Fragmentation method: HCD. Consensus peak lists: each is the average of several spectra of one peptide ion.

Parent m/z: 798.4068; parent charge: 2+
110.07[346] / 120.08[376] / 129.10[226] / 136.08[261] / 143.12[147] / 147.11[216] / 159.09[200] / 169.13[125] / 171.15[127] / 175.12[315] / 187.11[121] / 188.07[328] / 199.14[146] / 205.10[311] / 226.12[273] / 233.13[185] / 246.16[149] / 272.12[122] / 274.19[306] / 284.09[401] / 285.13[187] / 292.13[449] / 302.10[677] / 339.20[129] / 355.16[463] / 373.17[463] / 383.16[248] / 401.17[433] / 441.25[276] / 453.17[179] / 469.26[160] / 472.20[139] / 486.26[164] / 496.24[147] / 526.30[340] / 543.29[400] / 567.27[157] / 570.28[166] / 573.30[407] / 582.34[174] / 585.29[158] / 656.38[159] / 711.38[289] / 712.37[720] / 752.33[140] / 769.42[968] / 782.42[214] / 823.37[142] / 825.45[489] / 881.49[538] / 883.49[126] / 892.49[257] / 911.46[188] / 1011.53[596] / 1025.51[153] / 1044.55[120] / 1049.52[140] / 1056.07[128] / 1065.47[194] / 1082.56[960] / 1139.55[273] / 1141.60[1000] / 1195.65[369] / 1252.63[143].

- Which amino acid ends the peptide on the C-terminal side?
  Lysine (K)

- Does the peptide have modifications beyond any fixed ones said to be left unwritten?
  Nope.

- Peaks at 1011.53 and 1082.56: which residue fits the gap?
  The difference is 71.03, which corresponds to alanine (A), residue mass 71.04.

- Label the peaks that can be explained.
  147.11 y1 | 526.30 y4 | 712.37 y6 | 825.45 y7 | 1011.53 y8 | 1082.56 y9 | 1195.65 y10 | 302.10 b3 | 401.17 b4 | 585.29 b6 | 129.10 y1-H2O | 284.09 b3-H2O | 383.16 b4-H2O | 496.24 b5-H2O | 373.17 a4 | 272.12 int(GDV) | 453.17 int(GEHE) | 110.07 imm(H) | 159.09 imm(W)

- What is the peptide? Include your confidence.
  EGDVIAWIGEHEIK (prob. 99%)